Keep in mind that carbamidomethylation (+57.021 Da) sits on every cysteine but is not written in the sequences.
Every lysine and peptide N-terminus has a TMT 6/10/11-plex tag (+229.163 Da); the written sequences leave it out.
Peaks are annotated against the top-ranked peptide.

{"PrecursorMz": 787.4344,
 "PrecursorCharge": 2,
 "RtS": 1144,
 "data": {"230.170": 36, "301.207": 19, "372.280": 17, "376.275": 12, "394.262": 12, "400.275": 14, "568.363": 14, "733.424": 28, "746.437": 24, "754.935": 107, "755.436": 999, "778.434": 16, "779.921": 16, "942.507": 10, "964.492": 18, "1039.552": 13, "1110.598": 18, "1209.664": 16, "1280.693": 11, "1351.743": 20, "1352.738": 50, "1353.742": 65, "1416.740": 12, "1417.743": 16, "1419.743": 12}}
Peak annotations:
y1 +K: 376.275
b1 +A: 301.207
b2 +V: 400.275
y9-CH4SO: 1110.598
y10-CH4SO: 1209.664
b8-CH4SO: 964.492
a2: 372.280
parent-CH4SO^2: 755.436
parent-H2O^2: 778.434
tag ion: 230.170
Top hit: AVAM(ox)SATEGLK + a sodium ion in place of a proton (+21.982 Da) (site open)
Assignment confidence: outside chance, 30%

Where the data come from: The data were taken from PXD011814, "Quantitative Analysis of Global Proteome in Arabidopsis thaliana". Source species: Arabidopsis thaliana. Liquid nitrogen grinding, urea lysis, TCA precipitation, trypsin digestion, TMT 6-plex labelling, high pH RP-HPLC into 18 fractions, nanoLC-MS/MS on Q Exactive with EASY-nLC 1000. Digestion of the proteins employed trypsin. The spectra come from Q Exactive, and fragmentation was by HCD.